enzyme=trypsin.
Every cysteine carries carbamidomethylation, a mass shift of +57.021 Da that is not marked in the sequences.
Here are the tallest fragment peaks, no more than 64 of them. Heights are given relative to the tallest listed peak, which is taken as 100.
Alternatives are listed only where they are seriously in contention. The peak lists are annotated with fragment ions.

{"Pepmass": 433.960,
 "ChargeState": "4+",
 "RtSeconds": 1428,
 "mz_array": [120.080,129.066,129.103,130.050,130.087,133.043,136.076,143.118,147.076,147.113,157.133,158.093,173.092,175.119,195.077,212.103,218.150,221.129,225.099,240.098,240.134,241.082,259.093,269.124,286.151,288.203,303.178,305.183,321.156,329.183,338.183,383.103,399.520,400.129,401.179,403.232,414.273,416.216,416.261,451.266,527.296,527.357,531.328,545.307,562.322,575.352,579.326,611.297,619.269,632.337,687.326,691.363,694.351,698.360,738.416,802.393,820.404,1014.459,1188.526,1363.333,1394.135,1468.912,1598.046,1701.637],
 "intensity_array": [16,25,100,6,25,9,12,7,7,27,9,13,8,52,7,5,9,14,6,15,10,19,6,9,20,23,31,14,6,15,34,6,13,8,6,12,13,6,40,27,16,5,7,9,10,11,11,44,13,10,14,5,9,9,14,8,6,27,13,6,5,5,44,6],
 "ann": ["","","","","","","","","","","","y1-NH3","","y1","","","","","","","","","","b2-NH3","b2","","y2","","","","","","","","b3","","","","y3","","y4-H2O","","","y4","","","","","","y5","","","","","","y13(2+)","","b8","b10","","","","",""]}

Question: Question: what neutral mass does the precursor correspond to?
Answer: 1731.811 Da; that is (m/z − 1.00728) times 4.

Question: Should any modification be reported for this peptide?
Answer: No.

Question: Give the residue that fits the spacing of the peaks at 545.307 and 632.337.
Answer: The interval measures 87.030 and matches serine (S), residue mass 87.032.

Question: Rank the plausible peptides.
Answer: ERDDRLNDSSELQR (99%)

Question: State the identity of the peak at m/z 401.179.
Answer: Assignment for m/z 401.179: b3, i.e. the first 3 residues (ERD), charge 1+.

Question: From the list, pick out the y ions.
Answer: y1, y2, y3, y4, y5 and y13.

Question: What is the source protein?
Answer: Spectrin beta chain (A0A3Q0KNV9), residues 1058 to 1071.

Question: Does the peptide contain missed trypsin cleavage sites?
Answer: 2: after R2 and R5.